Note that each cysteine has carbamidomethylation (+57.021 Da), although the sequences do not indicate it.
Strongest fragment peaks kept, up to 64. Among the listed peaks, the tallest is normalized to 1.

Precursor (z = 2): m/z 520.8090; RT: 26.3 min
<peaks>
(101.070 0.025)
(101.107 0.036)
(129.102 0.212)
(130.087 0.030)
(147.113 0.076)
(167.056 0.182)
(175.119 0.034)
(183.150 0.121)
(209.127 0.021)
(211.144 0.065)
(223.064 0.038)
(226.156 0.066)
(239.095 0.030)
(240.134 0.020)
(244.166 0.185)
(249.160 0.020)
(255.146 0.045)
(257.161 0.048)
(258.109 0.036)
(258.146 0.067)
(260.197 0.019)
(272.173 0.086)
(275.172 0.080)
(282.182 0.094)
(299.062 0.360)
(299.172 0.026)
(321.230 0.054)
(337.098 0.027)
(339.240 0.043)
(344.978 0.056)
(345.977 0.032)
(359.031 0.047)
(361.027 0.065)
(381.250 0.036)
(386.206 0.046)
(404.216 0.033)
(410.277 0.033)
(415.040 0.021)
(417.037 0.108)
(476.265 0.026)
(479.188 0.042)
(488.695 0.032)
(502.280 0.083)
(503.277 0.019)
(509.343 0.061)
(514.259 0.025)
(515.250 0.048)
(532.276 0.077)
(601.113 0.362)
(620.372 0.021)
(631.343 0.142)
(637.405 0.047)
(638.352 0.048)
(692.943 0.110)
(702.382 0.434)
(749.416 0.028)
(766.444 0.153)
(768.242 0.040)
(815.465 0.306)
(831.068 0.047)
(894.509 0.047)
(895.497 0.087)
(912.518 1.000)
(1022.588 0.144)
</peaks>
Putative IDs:
  KPIAVQEQK - near certain
PTMs: none
Formula: C46H81N13O14
Monoisotopic mass: 1039.6026 Da
Mass error: +0.8 ppm
Explained intensity: 62%
Cleavages seen: 8 of 8
Observed mass: 1039.603 Da
Fragment matches:
- y1, 147.11
- y2, 275.17
- y3, 404.22
- y4, 532.28
- y5, 631.34
- y6, 702.38
- y7, 815.47
- y8, 912.52
- b2, 226.16
- b3, 339.24
- b4, 410.28
- b5, 509.34
- b6, 637.41
- b7, 766.44
- b8, 894.51
- y1-H2O, 129.10
- y1-NH3, 130.09
- y2-H2O, 257.16
- y2-NH3, 258.15
- y3-H2O, 386.21
- y4-H2O, 514.26
- y4-NH3, 515.25
- y8-NH3, 895.50
- b2-NH3, 209.13
- b3-H2O, 321.23
- b7-NH3, 749.42
- a1, 101.11
- internal-PI-CO, 183.15
- internal-PI, 211.14
- internal-QE, 258.11
- internal-PIA, 282.18
- internal-AVQ, 299.17
- internal-PIAV, 381.25
- internal-PIAVQE, 638.35
- imm. Q, 101.07

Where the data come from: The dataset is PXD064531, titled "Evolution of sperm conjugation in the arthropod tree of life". The digest was prepared with trypsin. Instrument: Orbitrap Fusion Lumos.